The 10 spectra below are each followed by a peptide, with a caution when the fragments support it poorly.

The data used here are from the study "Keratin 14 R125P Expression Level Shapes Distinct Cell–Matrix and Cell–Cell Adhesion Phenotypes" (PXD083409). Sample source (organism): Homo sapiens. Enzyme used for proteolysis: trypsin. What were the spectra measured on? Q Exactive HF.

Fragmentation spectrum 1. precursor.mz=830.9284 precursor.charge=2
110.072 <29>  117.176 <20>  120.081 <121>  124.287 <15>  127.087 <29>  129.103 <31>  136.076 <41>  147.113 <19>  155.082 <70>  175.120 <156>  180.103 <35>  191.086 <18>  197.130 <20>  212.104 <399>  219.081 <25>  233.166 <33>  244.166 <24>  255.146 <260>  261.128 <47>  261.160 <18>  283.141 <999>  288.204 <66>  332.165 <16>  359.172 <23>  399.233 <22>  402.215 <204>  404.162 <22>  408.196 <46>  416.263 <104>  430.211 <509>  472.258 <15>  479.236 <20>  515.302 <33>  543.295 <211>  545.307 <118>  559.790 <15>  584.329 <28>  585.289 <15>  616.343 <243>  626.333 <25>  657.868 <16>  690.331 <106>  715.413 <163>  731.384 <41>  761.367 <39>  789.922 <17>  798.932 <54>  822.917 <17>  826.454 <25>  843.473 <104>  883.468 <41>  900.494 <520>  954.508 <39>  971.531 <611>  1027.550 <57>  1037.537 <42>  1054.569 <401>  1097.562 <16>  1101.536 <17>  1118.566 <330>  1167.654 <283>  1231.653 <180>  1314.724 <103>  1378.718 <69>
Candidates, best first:
  (+26.02)-AGGAFLM(+15.99)AGQVAEQLR: 0.90
Bonds covered: 14 of 15 | From protein: Laminin subunit beta-3 (LAMB3, Q13751)
Annotated peaks: b4 283.14, y9 971.53, y8 900.49, b5 430.21, y10-CH4SO 1054.57, b3 212.10, y10 1118.57, y11-CH4SO 1167.65, a4 255.15, y5 616.34, b6 543.30, a5 402.22, y11 1231.65, y6 715.41, y1 175.12, immonium F 120.08, y4 545.31, b7 690.33, y7 843.47, y3 416.26, y12-CH4SO 1314.72, b2 155.08, y12 1378.72, y2 288.20, prec-CH4SO++ 798.93, int. LM(+15.99) 261.13, int. FLM(+15.99) 408.20, y8-NH3 883.47, b8 761.37, y9-NH3 954.51, int. FL-CO 233.17, a6 515.30, a2 127.09, b7-CH4SO 626.33, int. M(+15.99)A 219.08, int. M(+15.99)AGQ 404.16, y3-NH3 399.23, int. AFLM(+15.99) 479.24, int. FL 261.16, int. M(+15.99)A-CO 191.09, y10-NH3 1101.54, int. LM(+15.99)A 332.17, y10++ 559.79

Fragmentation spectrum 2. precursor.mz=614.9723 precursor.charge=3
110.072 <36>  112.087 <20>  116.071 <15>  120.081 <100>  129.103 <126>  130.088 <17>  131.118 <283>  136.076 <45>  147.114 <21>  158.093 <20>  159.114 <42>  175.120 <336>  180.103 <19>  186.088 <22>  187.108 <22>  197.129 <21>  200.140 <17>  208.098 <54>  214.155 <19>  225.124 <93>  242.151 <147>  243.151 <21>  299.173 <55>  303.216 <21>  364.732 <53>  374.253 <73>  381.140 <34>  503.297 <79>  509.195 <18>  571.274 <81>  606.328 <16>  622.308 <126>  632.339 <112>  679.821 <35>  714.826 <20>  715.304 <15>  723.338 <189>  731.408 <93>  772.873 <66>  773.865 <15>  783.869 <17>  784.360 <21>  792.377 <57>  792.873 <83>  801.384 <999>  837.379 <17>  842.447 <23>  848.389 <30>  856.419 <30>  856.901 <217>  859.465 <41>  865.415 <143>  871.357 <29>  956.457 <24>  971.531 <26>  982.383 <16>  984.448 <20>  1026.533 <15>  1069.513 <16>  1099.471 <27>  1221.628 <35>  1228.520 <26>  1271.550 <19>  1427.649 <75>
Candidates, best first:
  LQGVSDQSFQVEEAKR plus a sodium ion in place of a proton (+21.982 Da), site not determined: 0.90
From protein: Laminin subunit gamma-2 (LAMC2, Q13753)
Annotated peaks: y14++ 801.38, y1 175.12, y15-NH3++ 856.90, y12++ 723.34, b2 242.15, y15++ 865.42, y5 632.34, immonium F 120.08, b2-NH3 225.12, y6 731.41, y14-NH3++ 792.87, y4 503.30, y12-H2O 1427.65, y3 374.25, y13++ 772.87, y14-H2O++ 792.38, b3 299.17, int. VS-CO 159.11, y7 859.47, y10 1221.63, y11++ 679.82, int. GVSD(+21.98) 381.14, y7-NH3 842.45, int. QG 186.09, int. VS 187.11, y2 303.22, y12-NH3++ 714.83, immonium R-NH3 112.09, b9 984.45, y1-NH3 158.09, a2 214.16, b8 837.38, int. AK 200.14

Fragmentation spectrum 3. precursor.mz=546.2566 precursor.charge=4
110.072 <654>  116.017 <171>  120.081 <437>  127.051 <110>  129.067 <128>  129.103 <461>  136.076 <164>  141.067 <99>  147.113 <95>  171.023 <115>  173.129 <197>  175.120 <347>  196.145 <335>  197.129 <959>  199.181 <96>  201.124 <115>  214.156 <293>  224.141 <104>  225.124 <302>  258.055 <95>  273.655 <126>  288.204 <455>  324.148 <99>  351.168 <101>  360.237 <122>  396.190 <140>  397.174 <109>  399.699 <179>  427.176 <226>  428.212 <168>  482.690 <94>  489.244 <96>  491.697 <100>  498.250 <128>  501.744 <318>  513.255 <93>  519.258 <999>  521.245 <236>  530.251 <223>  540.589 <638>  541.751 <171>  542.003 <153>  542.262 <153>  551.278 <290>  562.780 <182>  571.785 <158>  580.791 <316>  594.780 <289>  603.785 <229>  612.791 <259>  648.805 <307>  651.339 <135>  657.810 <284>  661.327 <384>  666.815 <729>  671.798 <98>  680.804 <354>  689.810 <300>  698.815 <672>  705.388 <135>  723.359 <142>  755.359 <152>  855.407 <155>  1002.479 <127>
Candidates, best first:
  C(+57.02)N(-17.03)DGKWHTVVFGHDGEKGR: 0.70
Annotated peaks: immonium H 110.07, immonium F 120.08, y6 661.33, y1 175.12, y9++ 501.74, y10++ 551.28, y7++ 399.70, prec-H2O++++ 541.75, y8++ 428.21, y8 855.41, prec-NH3++++ 542.00, y12++ 651.34, y9 1002.48, y5++ 273.66, y3 360.24, b8++ 491.70, b2 258.06, b8-H2O++ 482.69

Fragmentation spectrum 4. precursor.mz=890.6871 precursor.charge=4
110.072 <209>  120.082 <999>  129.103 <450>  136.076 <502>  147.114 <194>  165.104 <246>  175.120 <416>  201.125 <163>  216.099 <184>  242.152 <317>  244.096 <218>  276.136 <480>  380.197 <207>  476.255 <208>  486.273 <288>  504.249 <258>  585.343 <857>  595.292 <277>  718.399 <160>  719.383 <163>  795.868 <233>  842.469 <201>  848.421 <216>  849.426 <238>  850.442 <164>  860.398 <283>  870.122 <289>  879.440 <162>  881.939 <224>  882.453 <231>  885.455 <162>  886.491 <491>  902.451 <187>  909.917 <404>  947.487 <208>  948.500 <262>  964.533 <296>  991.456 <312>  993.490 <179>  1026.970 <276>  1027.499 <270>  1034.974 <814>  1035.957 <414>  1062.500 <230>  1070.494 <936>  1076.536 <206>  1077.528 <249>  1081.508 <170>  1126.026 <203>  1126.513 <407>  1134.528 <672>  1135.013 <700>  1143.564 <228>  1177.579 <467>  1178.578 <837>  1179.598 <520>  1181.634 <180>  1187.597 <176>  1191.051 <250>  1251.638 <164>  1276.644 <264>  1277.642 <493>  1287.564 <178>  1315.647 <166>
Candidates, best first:
  VPFLQPPGQSQLQASYVEFRPSQGC(+57.02)SP(+15.99)GYYR: 0.30
Annotated peaks: immonium F 120.08, y18++ 1070.49, b5 585.34, y17++ 1034.97, y19++ 1134.53, immonium Y 136.08, y1 175.12, y15++ 909.92, y16++ 991.46, b9 964.53, int. PFLQ 486.27, y14++ 860.40, int. PPGQSQ 595.29, y20++ 1191.05, y13++ 795.87, b9-NH3 947.49, int. QPPG 380.20, y19-NH3++ 1126.03, y11 1287.56

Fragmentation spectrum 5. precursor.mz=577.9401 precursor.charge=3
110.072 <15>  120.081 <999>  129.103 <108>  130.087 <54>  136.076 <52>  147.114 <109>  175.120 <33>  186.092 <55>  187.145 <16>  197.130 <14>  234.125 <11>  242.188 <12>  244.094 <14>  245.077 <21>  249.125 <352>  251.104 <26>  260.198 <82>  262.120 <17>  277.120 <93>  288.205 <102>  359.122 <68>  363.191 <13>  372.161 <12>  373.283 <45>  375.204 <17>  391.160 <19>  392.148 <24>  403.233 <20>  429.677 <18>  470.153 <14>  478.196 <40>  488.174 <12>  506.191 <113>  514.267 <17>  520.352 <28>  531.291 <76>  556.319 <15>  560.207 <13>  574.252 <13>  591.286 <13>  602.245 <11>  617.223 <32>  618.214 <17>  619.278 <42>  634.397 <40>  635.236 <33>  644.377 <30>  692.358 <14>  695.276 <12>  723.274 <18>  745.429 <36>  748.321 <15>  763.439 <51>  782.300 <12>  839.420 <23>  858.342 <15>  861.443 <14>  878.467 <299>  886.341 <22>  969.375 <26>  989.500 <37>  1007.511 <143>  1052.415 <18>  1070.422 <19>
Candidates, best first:
  DYSH(+57.02)YYTTIQDLR: 0.30
  (+57.02)-DYSHYYTTIQDLR: 0.05
Annotated peaks for the leading candidate: y2 288.21, y4 531.29, immonium Y 136.08, y6 745.43, y1 175.12, y5 644.38, a2 251.10, b7-H2O 969.38, b6 886.34, y3 403.23, b8-H2O 1070.42, b5 723.27, y4-NH3 514.27, a6 858.34, immonium H 110.07

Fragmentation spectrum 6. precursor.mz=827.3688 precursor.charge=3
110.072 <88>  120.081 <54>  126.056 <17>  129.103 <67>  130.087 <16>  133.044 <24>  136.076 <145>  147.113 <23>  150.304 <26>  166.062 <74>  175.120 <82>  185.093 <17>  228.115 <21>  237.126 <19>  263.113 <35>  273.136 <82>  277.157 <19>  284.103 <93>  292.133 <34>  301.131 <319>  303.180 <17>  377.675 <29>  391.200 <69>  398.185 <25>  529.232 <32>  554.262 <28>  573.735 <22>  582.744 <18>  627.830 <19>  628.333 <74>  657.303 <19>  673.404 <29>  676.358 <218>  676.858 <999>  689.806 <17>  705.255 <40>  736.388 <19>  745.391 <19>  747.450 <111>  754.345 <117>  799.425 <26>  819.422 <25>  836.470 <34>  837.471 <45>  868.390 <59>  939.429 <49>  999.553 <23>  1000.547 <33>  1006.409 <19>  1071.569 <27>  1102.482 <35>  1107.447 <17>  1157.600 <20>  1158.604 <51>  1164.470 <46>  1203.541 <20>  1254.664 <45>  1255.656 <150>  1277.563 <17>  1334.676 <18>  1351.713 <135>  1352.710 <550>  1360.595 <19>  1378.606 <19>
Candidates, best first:
  (+27.99)-C(+57.02)DLC(+57.02)KPGFTGLTYANPQGC(+57.02)HR: 0.40
  C(+57.02)DLC(+57.02)KPGFT(+27.99)GLTYANPQGC(+57.02)HR: 0.05
Annotated peaks for the leading candidate: immonium Y 136.08, y6 754.35, immonium H 110.07, y1 175.12, y7 868.39, immonium F 120.08, y8 939.43, b10 1164.47, y9 1102.48, y4 529.23, y6++ 377.68, immonium C(cam) 133.04, b10-H2O++ 573.74, y10 1203.54, b8 1006.41, b12 1378.61, b12-H2O 1360.60, b10++ 582.74, b11 1277.56, b9 1107.45, b12++ 689.81

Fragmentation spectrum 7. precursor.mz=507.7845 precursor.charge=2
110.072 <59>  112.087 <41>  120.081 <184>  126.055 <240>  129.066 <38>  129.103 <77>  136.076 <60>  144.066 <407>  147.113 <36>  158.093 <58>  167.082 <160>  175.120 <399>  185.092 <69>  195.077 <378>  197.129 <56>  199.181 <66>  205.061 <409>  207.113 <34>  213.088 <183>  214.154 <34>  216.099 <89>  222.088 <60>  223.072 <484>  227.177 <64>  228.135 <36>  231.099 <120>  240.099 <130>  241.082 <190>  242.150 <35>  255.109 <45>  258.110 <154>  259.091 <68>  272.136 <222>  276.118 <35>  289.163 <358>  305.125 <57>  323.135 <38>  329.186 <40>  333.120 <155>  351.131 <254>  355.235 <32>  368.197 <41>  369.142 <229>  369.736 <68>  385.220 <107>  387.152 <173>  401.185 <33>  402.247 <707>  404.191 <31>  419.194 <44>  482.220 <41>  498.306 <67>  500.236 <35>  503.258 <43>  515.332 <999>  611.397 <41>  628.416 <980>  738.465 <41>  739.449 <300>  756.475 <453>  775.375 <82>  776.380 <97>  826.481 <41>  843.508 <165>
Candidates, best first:
  (+42.01)-ESQLLLNR: 0.90
Chemical formula: C43H75N13O15 | Bonds covered: 7 of 7 | From protein: Laminin subunit alpha-3 (LAMA3, Q16787)
Annotated peaks: y4 515.33, y5 628.42, y3 402.25, y6 756.48, a1 144.07, y1 175.12, y2 289.16, y6-NH3 739.45, b3-H2O 369.14, y2-NH3 272.14, b2-H2O 241.08, b3 387.15, y7 843.51, a2 231.10, y3-NH3 385.22, int. SQ 216.10, b2 259.09, y4-NH3 498.31, int. LL-CO 199.18, int. LL 227.18, y1-NH3 158.09, y7-NH3 826.48, immonium R-NH3 112.09, int. SQL 329.19, int. LN 228.14, int. QL 242.15, b4 500.24, int. QL-CO 214.15, int. QLL 355.24

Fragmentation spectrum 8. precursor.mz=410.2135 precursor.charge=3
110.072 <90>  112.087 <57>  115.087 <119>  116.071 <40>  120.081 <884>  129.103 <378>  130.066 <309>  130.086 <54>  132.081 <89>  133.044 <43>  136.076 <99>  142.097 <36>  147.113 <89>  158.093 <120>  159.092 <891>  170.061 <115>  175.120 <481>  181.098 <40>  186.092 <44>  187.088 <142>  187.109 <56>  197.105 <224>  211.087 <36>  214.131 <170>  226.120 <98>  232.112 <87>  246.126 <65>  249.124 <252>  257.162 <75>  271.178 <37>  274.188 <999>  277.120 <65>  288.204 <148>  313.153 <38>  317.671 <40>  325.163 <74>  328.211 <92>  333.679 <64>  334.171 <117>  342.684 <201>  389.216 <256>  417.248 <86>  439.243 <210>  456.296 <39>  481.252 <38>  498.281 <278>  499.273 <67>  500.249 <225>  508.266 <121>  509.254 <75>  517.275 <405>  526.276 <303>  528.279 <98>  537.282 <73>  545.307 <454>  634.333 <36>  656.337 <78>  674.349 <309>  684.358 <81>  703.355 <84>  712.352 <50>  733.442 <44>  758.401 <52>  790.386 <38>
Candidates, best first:
  GRPQSWQDVR: 0.99
Chemical formula: C52H81N19O16 | Bonds covered: 7 of 9 | From protein: Laminin subunit beta-3 (LAMB3, Q13751)
Annotated peaks: y2 274.19, immonium W 159.09, y1 175.12, y4 517.28, b5 526.28, a5 498.28, y3 389.22, y4-NH3 500.25, b2-NH3 197.11, b4 439.24, b2 214.13, b5-H2O 508.27, y1-NH3 158.09, int. PQ 226.12, y5 703.36, a6 684.36, y2-NH3 257.16, b5-NH3 509.25, immonium R-NH3 112.09, b6 712.35, y6 790.39, int. PQS 313.15

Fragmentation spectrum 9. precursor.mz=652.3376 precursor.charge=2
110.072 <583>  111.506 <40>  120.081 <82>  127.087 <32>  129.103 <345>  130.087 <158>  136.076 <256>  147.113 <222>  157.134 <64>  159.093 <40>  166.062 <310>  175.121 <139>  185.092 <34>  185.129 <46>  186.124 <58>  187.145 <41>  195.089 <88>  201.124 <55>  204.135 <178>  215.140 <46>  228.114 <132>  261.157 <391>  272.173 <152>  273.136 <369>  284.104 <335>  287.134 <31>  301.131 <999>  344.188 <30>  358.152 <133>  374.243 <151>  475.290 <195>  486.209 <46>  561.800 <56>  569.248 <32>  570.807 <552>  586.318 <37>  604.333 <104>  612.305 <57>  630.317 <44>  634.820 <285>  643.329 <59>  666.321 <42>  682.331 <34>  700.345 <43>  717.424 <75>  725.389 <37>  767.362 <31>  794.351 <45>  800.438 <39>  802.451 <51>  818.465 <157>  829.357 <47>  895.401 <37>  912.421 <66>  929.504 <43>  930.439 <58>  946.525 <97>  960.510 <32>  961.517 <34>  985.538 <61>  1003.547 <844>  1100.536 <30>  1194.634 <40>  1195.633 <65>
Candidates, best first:
  YHGQTLETLGGK: 0.99
Chemical formula: C57H90N16O19 | Bonds covered: 11 of 11 | From protein: Transforming growth factor-beta-induced protein ig-h3 (TGFBI, Q15582)
Annotated peaks: b2 301.13, y10 1003.55, immonium H 110.07, y11++ 570.81, y3 261.16, a2 273.14, y1-H2O 129.10, immonium Y 136.08, y1 147.11, y5 475.29, y2 204.14, y1-NH3 130.09, y8 818.47, y4 374.24, b3 358.15, y6 604.33, y9 946.53, int. HG 195.09, y7 717.42, b8-H2O 912.42, y10-H2O 985.54, prec-H2O++ 643.33, y2-H2O 186.12, b8 930.44, y11-H2O++ 561.80, b4 486.21, int. TL 215.14, y9-NH3 929.50, b6 700.35, int. TL-CO 187.15, y6-H2O 586.32, b6-H2O 682.33, b5-H2O 569.25, int. GQT 287.13, b10 1100.54

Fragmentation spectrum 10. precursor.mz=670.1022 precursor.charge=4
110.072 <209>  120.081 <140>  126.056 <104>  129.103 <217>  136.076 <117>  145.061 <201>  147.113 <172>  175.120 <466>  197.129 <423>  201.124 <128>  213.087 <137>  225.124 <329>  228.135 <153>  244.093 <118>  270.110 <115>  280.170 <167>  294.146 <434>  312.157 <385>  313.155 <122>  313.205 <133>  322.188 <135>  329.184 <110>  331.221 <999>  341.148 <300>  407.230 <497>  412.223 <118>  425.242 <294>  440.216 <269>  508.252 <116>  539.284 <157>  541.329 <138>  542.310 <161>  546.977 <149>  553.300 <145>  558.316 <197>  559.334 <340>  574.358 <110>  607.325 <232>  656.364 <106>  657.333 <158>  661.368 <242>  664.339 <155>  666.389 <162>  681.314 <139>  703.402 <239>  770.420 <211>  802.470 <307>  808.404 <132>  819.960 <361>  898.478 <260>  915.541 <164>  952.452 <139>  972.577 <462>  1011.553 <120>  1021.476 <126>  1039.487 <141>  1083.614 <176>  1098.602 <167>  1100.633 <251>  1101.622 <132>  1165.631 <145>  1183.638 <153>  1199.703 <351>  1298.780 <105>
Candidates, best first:
  ALHEGVGSGSGSPDGAVVQGLVEK(+57.02)LEK: 0.65
  ALHEGVGSGSGSPDGAVVQGLVEKLE(+57.02)K: 0.05
Annotated peaks for the leading candidate: y8 972.58, y15++ 819.96, y10 1199.70, y6 802.47, int. PDGA 341.15, int. PDGAV 440.22, y9 1100.63, y5 703.40, b6 607.33, y1-H2O 129.10, immonium H 110.07, y9-NH3 1083.61, y1 147.11, y9-NH3++ 542.31, int. PDGAVV 539.28, b7 664.34, int. GAV 228.14, y15+++ 546.98, b12 1039.49, b11 952.45, b16-H2O++ 681.31, b3 322.19, b9 808.40, b12-H2O 1021.48, int. DGA 244.09, b5 508.25, int. PDG 270.11, y4 574.36, y11 1298.78